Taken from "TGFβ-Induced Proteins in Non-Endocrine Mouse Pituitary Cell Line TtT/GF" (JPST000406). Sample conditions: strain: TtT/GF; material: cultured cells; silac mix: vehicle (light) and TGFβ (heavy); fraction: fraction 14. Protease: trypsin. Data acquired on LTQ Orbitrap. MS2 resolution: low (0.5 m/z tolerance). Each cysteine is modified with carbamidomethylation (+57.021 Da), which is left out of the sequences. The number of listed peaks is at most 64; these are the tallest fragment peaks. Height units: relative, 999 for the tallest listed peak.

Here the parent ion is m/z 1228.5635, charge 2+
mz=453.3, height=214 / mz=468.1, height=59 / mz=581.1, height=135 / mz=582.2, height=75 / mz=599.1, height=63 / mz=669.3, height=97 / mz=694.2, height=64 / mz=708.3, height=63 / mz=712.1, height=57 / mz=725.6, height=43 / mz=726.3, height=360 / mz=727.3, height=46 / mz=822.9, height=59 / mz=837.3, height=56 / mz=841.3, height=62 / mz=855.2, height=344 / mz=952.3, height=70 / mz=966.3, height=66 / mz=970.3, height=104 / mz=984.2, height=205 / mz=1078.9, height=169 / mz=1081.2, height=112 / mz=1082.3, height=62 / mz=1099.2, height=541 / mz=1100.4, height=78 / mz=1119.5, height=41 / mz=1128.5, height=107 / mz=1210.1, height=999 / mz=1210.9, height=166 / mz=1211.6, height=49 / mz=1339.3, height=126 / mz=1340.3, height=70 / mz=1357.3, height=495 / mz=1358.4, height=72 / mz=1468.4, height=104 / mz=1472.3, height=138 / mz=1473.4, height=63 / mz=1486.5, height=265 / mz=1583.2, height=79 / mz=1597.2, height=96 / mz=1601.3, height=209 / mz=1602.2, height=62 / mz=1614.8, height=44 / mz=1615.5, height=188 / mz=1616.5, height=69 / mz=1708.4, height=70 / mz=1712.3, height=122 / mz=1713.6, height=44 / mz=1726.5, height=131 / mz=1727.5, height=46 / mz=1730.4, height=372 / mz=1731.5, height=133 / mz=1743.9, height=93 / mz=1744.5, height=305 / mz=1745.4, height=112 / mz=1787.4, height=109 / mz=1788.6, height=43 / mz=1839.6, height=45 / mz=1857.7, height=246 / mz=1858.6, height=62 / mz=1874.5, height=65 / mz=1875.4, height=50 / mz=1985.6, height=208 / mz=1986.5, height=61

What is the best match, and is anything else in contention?
SIVEGIIEEEEEDEEGSESVNK[+6.0201], probability 0.99

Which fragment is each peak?
y4 453.3, b5-H2O 468.1, b6-H2O 581.1, b6 599.1, y6 669.3, b7-H2O 694.2, y7-H2O 708.3, b7 712.1, y7 726.3, y7 isotope 727.3, y8-H2O 837.3, b8 841.3, y8 855.2, b9-H2O 952.3, y9-H2O 966.3, b9 970.3, y9 984.2, y19 2+ 1078.9, y10-H2O or b10-H2O 1081.2, y10 or b10 1099.2, y20-H2O 2+ 1119.5, y20 2+ 1128.5, b12-H2O or y12-H2O 1339.3, y12 1357.3, y12 isotope 1358.4, y13-H2O 1468.4, b13 1472.3, b13 isotope 1473.4, y13 1486.5, b14 1601.3, b14 isotope 1602.2, y14 1615.5, y14 isotope 1616.5, y15-H2O 1726.5, b15 1730.4, b15 isotope 1731.5, y15 1744.5, y15 isotope 1745.4, b16 1787.4, b16 isotope 1788.6, y16-H2O 1839.6, y16 1857.7, y16 isotope 1858.6, b17 1874.5, b17 isotope 1875.4, b18-H2O 1985.6, b18-H2O isotope 1986.5

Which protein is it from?
Protein phosphatase methylesterase 1 (Ppme1, Q8BVQ5), residues 249 to 270.

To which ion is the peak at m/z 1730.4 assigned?
Peak m/z 1730.4 -> b15: the first 15 residues (SIVEGIIEEEEEDEE), charge 1+.

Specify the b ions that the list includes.
b6, b7, b8, b9, b13, b14, b15, b16 and b17.

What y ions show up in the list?
y4, y6, y7, y8, y9, y12, y13, y14, y15, y16, y19 and y20.